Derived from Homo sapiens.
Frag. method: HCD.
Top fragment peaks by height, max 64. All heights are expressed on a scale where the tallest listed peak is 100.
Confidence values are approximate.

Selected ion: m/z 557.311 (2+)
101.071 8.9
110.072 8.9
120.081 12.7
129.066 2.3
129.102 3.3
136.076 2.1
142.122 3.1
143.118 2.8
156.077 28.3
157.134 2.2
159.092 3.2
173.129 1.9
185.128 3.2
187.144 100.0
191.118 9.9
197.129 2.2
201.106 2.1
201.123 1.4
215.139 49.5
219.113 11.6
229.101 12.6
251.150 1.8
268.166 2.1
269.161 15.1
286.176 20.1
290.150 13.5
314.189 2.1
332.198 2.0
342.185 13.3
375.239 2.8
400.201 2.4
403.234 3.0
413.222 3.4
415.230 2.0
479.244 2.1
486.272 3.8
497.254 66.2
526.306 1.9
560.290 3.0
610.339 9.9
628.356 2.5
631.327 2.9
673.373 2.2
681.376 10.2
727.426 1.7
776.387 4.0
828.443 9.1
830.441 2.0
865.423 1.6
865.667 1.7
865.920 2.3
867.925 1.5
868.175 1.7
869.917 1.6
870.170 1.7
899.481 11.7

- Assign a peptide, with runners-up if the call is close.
  TLAFAIPMIH, 99%

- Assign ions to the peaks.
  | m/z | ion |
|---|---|
| 110.072 | imm(H) |
| 120.081 | imm(F) |
| 156.077 | y1 |
| 157.134 | LA-CO internal |
| 185.128 | LA internal |
| 187.144 | a2 |
| 191.118 | AF-CO internal |
| 197.129 | b2-H2O |
| 201.106 | PM-CO internal |
| 215.139 | b2 |
| 219.113 | AF internal |
| 229.101 | PM internal |
| 251.150 | y2-H2O |
| 268.166 | b3-H2O |
| 269.161 | y2 |
| 286.176 | b3 |
| 290.150 | AFA internal |
| 332.198 | LAF internal |
| 342.185 | IPM internal |
| 400.201 | y3 |
| 403.234 | LAFA internal |
| 413.222 | AIPM internal |
| 415.230 | b4-H2O |
| 479.244 | y4-H2O |
| 486.272 | b5-H2O |
| 497.254 | y4 |
| 610.339 | y5 |
| 681.376 | y6 |
| 828.443 | y7 |
| 899.481 | y8 |

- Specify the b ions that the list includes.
  b2 and b3.

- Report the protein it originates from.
  ATP-dependent RNA helicase DDX24 (DDX24, Q9GZR7), residues 244 to 253.

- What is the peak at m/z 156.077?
  The peak at m/z 156.077 comes from y1, that is, the last residue (H), charge 1+.